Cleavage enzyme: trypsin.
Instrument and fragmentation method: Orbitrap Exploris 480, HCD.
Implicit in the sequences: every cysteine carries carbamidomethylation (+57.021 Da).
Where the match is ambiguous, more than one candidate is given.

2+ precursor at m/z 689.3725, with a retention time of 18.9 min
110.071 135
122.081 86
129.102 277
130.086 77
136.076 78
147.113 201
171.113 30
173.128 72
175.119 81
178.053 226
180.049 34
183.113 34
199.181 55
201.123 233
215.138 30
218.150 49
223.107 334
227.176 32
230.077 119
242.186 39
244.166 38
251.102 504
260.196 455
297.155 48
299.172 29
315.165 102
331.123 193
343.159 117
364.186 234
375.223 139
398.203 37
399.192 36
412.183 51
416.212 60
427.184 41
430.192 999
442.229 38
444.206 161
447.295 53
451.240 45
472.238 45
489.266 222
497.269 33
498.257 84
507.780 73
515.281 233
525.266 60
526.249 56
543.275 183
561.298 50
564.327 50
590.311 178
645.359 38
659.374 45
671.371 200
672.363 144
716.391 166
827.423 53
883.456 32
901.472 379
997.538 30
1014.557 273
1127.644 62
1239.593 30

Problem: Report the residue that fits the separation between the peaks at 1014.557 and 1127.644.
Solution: Peak-to-peak difference 113.087; matches leucine or isoleucine (L/I), residue mass 113.084.

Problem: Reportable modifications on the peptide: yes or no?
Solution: No modification to report.

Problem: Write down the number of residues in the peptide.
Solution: Residues: 13.

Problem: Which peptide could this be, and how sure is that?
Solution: SYILGQGPDKTAK (firm, 99%)

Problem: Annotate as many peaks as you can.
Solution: 129.10 (y1-H2O), 130.09 (y1-NH3), 136.08 (imm Y), 147.11 (y1), 201.12 (y2-NH3), 218.15 (y2), 223.11 (a2), 251.10 (b2), 299.17 (int(LGQ)), 364.19 (b3), 398.20 (int(GPDK)), 416.21 (int(DKTA)), 442.23 (y9-H2O++), 447.30 (y4), 451.24 (y9++), 507.78 (y10++), 564.33 (y11++), 659.37 (y6), 716.39 (y7), 827.42 (y8-NH3), 883.46 (y9-H2O), 901.47 (y9), 997.54 (y10-NH3), 1014.56 (y10), 1127.64 (y11)

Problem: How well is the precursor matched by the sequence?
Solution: The m/z should be 689.3723 in theory, so the error is +0.3 ppm.

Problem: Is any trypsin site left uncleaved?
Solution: Yes: after K10 (1 in all).